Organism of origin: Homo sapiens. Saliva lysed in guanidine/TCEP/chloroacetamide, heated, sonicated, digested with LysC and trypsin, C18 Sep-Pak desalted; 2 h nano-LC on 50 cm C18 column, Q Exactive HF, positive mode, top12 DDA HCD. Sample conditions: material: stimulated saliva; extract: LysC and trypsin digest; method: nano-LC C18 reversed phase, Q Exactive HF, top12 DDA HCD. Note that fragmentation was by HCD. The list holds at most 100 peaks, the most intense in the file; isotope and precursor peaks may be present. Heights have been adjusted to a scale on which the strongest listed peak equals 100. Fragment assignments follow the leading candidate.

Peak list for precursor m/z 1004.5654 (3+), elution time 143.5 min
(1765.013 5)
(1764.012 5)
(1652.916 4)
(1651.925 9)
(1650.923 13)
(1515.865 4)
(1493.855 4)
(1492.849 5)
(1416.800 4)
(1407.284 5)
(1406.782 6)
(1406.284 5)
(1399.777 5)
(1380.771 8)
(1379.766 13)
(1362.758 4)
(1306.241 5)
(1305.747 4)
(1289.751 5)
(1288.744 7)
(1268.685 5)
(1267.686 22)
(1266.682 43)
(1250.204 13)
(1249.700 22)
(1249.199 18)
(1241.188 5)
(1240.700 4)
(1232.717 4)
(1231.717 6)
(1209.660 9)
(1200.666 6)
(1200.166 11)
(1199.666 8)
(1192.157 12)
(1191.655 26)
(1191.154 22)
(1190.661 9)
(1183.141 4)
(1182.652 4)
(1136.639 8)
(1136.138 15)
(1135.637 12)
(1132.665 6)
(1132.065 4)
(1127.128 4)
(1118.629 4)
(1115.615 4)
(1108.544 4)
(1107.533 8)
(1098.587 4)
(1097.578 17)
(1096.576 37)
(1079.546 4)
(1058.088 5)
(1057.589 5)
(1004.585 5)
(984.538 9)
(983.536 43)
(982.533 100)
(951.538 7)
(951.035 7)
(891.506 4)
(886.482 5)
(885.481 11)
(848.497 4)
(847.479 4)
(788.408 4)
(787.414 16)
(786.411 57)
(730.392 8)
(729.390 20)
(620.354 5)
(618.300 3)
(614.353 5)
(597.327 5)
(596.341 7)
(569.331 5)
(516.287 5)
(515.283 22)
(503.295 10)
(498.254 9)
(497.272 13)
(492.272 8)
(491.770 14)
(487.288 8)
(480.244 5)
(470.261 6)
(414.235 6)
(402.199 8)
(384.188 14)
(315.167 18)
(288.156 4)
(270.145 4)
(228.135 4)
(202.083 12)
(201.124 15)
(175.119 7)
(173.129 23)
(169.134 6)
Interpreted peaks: 175.119 (y1) | 503.295 (y4) | 729.390 (y6) | 786.411 (y7) | 885.481 (y8) | 982.533 (y9) | 491.770 (y9 2+) | 1096.576 (y10) | 1209.660 (y11) | 1266.682 (y12) | 1379.766 (y13) | 1492.849 (y14) | 1650.923 (y16) | 1764.012 (y17) | 951.035 (y18 2+) | 1057.589 (y20 2+) | 1135.637 (y22 2+) | 1199.666 (y23 2+) | 1249.199 (y24 2+) | 1305.747 (y25 2+) | 1406.284 (y27 2+) | 201.124 (b2) | 288.156 (b3) | 402.199 (b4) | 515.283 (b5) | 614.353 (b6) | 1079.546 (y10-NH3) | 1127.128 (y22-NH3 2+) | 1191.154 (y23-NH3 2+) | 270.145 (b3-H2O) | 384.188 (b4-H2O) | 497.272 (b5-H2O) | 498.254 (b5-NH3) | 596.341 (b6-H2O) | 597.327 (b6-NH3) | 173.129 (a2) | 487.288 (a5) | 202.083 (int(SN)) | 228.135 (int(NL)) | 315.167 (int(ISN)) | 414.235 (int(SNLV)) | 480.244 (int(PVGPE)) | 492.272 (y9 2+ 13C) | 516.287 (b5 13C) | 730.392 (y6 13C) | 787.414 (y7 13C) | 886.482 (y8 13C) | 951.538 (y18 2+ 13C) | 983.536 (y9 13C) | 984.538 (y9 13C2) | 1058.088 (y20 2+ 13C) | 1097.578 (y10 13C) | 1098.587 (y10 13C2) | 1136.138 (y22 2+ 13C) | 1136.639 (y22 2+ 13C2) | 1191.655 (y23-NH3 2+ 13C) | 1192.157 (y23-NH3 2+ 13C2) | 1200.166 (y23 2+ 13C) | 1200.666 (y23 2+ 13C2) | 1249.700 (y24 2+ 13C) | 1250.204 (y24 2+ 13C2) | 1267.686 (y12 13C) | 1268.685 (y12 13C2) | 1306.241 (y25 2+ 13C) | 1380.771 (y13 13C) | 1406.782 (y27 2+ 13C) | 1407.284 (y27 2+ 13C2) | 1493.855 (y14 13C) | 1651.925 (y16 13C) | 1652.916 (y16 13C2) | 1765.013 (y17 13C)
Leading candidate: SISNLVQGVNVHLGTLIGLNPVGPESQIR
Conf.: very strong, 99%
Modified residues: none
Molecular formula: C132H223N39O41
Theoretical neutral mass: 3010.6564 Da
Intensity explained: 87%
Bond coverage: 21 of 28
Source protein: BPI fold-containing family B member 2 (BPIFB2, Q8N4F0)
Protein positions: 176-204
Organism: Homo sapiens
Order not fixed by the main ion series: S1-I2, G8-V9, N10-V11, G14-T15, P24-E25, S26-I28